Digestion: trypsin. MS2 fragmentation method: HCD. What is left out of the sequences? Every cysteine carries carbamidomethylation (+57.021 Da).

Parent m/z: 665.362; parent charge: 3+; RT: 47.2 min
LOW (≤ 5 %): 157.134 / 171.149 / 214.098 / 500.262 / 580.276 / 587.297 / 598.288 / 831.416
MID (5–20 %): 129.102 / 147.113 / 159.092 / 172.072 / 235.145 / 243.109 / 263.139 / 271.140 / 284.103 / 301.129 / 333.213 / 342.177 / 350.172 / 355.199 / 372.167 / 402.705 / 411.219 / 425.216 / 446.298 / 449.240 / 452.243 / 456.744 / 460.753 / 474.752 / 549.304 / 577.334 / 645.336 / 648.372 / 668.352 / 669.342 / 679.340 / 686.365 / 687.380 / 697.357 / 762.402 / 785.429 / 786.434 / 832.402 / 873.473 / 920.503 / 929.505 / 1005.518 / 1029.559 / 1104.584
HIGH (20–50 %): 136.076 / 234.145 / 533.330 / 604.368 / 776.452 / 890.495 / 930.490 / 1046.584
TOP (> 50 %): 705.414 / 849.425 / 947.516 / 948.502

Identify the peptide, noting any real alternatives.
{"WNAKSVYVVGNATASLVSK": "very high"}

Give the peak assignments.
948.502 b_8, 947.516 y_10, 705.414 y_7, 849.425 b_7, 604.368 y_6, 930.490 b_8-H2O, 776.452 y_8, 890.495 y_9, 136.076 immonium Y, 533.330 y_5, 234.145 y_2, 1046.584 y_11, 159.092 immonium W, 333.213 y_3, 686.365 b_6, 1029.559 b_9-H2O, 129.102 y_1-H2O, 832.402 b_7-NH3, 301.129 b_2, 474.752 b_8(2+), 645.336 b_12(2+), 425.216 b_7(2+), 235.145 VY-CO internal, 929.505 y_10-H2O, 446.298 y_4, 172.072 GN internal, 271.140 VGN internal, 284.103 b_2-NH3, 372.167 b_3, 263.139 VY internal, 668.352 b_6-H2O, 669.342 b_6-NH3, 147.113 y_1, 873.473 y_9-NH3, 449.240 SVYV internal, 1104.584 b_10, 350.172 SVY internal, 243.109 GNA internal, 342.177 VGNA internal, 920.503 a_8, 587.297 b_5, 831.416 b_7-H2O, 500.262 b_4

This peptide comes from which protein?
Uroporphyrinogen-III synthase (Mgu, P10746), residues 91 to 109.

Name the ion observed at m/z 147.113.
What appears at m/z 147.113 is y_1, namely the last residue (K), charge 1+.